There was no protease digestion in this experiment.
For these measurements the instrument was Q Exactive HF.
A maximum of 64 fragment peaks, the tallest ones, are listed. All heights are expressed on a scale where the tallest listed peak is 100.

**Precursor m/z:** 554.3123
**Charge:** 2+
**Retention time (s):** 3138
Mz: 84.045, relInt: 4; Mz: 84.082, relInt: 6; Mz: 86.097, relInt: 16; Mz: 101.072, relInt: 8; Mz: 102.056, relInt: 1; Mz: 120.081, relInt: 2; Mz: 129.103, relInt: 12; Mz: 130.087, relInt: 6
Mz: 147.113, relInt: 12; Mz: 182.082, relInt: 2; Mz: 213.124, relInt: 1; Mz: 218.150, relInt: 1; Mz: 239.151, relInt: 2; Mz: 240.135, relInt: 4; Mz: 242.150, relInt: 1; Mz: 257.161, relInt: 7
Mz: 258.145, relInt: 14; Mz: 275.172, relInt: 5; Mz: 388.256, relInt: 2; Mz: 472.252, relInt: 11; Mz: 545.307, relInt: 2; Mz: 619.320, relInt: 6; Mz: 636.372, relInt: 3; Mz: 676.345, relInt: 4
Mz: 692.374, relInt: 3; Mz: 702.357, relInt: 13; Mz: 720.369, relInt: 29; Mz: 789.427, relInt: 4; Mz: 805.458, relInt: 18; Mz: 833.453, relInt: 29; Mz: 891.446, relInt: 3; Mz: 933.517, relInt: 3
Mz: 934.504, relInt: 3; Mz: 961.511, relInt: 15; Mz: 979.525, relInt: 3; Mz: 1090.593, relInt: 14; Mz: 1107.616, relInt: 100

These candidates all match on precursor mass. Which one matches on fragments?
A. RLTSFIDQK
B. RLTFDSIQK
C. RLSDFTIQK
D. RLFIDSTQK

Candidate C. Compare the matched b and y ions: 4 for A, 6 for B, 9 for C and 4 for D.

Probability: 99%
Assignments: 147.113: y(1), 275.172: y(2), 388.256: y(3), 636.372: y(5), 472.252: b(4), 619.320: b(5), 720.369: b(6), 833.453: b(7), 961.511: b(8), 129.103: y(1)-18, 130.087: y(1)-17, 257.161: y(2)-18, 258.145: y(2)-17, 702.357: b(6)-18, 692.374: a(6), 805.458: a(7), 933.517: a(8), 545.307: precursor-18^2+, 1107.616: precursor, 242.150: IQ internal, 84.045: immonium Q-17, 84.082: immonium K-17, 86.097: immonium L/I, 101.072: immonium Q, 120.081: immonium F